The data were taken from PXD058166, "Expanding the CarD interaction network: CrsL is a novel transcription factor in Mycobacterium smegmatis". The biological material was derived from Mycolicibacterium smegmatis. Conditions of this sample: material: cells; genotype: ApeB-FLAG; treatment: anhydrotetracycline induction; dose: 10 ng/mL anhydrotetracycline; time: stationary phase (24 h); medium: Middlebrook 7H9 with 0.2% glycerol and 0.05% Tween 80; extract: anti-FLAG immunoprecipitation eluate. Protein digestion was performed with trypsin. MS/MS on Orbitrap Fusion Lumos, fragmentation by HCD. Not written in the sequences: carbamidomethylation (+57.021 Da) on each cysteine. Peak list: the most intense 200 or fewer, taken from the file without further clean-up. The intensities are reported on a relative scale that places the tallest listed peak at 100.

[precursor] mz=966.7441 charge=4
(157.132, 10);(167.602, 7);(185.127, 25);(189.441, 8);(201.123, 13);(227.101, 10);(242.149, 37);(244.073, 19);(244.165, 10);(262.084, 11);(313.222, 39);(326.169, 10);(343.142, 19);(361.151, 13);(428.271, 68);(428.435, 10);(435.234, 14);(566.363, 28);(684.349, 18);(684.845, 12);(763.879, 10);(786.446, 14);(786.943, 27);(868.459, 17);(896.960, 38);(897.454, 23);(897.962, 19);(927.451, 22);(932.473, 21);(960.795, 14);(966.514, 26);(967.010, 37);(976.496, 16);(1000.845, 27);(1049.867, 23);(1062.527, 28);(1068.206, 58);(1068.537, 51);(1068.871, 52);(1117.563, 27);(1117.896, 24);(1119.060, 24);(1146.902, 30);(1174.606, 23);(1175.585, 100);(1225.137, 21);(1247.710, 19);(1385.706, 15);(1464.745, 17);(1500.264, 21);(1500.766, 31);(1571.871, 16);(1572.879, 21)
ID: IAGVSSFGFAGTNAHVILEEAPAVGTPATTEPVEDPRR (prob. 90%)
Modified residues: none; Formula: C170H267N47O56; Calculated mass: 3862.9490 Da; Matched intensity: 38%; Cleavages seen: 10 of 37; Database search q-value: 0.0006; From protein: Polyketide synthase (pks, Q3L885); Measured neutral mass: 3862.947 Da; Order not fixed by the main ion series: I1-A2, V4-F7, G8-A10, G11-V16, I17-E20, P22-T26, P27-E31, P32-D35, P36-R38
Peak assignments: y3 428.271; y7 868.459; y12^2 684.349; y17^2 896.960; y18^2 932.473; y22^2 1174.606; y28^3 976.496; y31^3 1068.206; b2 185.127; b3 242.149; a2 157.132; internal EPV 326.169; y12^2 13C 684.845; y17^2 13C 897.454; y17^2 13C2 897.962; y31^3 13C 1068.537; y31^3 13C2 1068.871